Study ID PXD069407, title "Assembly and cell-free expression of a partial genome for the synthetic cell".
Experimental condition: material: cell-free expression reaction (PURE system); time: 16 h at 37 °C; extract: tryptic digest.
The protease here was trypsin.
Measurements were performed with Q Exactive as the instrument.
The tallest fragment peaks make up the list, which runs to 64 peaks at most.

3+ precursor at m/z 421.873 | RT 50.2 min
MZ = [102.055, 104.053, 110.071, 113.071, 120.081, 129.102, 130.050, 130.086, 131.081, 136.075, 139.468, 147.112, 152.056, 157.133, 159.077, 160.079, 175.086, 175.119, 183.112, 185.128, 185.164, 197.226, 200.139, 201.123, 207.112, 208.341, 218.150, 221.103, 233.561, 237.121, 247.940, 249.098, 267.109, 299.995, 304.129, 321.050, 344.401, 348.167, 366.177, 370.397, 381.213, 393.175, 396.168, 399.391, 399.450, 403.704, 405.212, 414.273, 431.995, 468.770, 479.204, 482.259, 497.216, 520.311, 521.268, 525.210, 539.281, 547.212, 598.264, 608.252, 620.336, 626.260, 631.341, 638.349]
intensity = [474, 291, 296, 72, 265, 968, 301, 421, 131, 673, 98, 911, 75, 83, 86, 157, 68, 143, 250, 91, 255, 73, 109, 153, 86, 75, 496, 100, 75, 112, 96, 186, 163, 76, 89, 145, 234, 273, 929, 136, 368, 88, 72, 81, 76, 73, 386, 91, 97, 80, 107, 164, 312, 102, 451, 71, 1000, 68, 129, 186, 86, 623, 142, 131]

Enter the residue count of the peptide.
11 residues in total.

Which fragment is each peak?
147.11 [y1 +K]; 218.15 [y2 +A]; 381.21 [y3 +Y]; 482.26 [y4 +T]; 539.28 [y5 +G]; 638.35 [y6 +V]; 267.11 [b2 +EH]; 366.18 [b3 +V]; 497.22 [b4 +M]; 626.26 [b5 +E]; 129.10 [y1-H2O]; 130.09 [y1-NH3]; 200.14 [y2-H2O]; 201.12 [y2-NH3]; 521.27 [y5-H2O]; 620.34 [y6-H2O]; 249.10 [b2-H2O]; 348.17 [b3-H2O]; 479.20 [b4-H2O]; 608.25 [b5-H2O]; 102.06 [a1]; 598.26 [a5]; 131.08 [internal GT-CO]; 159.08 [internal GT]; 393.18 [internal GTYA]; 104.05 [M immonium]; 110.07 [H immonium]; 136.08 [Y immonium]

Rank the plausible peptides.
EHVMEVGTYAK
Reliability: 99%
Not ruled out: none in contention